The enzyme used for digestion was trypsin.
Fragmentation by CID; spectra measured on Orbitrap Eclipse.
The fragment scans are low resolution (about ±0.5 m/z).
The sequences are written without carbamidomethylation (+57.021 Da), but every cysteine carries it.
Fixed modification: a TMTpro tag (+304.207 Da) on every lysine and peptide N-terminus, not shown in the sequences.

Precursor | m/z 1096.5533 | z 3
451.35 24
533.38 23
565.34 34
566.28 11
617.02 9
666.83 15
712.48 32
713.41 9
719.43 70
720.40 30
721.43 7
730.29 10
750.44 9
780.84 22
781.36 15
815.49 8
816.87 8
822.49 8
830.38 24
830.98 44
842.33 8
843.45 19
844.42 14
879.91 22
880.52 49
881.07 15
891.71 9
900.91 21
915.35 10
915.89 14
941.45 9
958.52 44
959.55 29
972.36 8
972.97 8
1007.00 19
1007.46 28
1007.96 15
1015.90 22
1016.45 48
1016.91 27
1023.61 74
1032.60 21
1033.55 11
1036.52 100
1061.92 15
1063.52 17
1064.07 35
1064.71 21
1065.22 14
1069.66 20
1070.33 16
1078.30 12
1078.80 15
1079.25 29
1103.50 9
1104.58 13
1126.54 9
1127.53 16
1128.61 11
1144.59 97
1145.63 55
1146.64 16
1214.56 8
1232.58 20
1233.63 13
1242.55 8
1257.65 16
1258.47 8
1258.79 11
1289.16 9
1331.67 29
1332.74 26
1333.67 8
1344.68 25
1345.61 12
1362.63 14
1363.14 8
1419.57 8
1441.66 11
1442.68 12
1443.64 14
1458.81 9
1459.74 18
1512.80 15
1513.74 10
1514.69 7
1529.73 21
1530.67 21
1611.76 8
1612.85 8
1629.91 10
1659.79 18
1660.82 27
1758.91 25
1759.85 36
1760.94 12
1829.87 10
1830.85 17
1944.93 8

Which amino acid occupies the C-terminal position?
K, that is, lysine.

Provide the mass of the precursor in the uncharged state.
M = (m/z − 1.00728) × 3 = 3286.638 Da.

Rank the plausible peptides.
DIWPSEAEVNDVVANSIGEDMFNK
Certainty: 99%
Next best: nothing close

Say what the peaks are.
- y1, 451.35
- b2, 533.38
- y2, 565.34
- y2 M+1, 566.28
- y3, 712.48
- y3 M+1, 713.41
- b3, 719.43
- b3 M+1, 720.40
- b12++, 830.38
- y4, 843.45
- b13++, 879.91
- y5-NH3, 941.45
- y5, 958.52
- y5 M+1, 959.55
- b15++, 972.97
- b16-H2O++, 1007.00
- b16++, 1016.45
- b6, 1032.60
- b6 M+1, 1033.55
- b17-H2O++, 1063.52
- b7, 1103.50
- y7-H2O, 1126.54
- y7-NH3, 1127.53
- y7, 1144.59
- y7 M+1, 1145.63
- b8, 1232.58
- b8 M+1, 1233.63
- y8, 1257.65
- y8 M+1, 1258.47
- b9, 1331.67
- b9 M+1, 1332.74
- y9, 1344.68
- y9 M+1, 1345.61
- b22++, 1362.63
- b23++, 1419.57
- y10, 1458.81
- y11-NH3, 1512.80
- y11-NH3 M+1, 1513.74
- y11, 1529.73
- y11 M+1, 1530.67
- b12, 1659.79
- b13, 1758.91
- b14, 1829.87

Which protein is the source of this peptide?
Aconitate hydratase (KY5_6133, A0A291QHG3), residues 596 to 619.

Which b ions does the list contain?
b2, b3, b6, b7, b8, b9, b12, b13, b14, b15, b16, b22 and b23.

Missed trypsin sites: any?
The peptide contains none.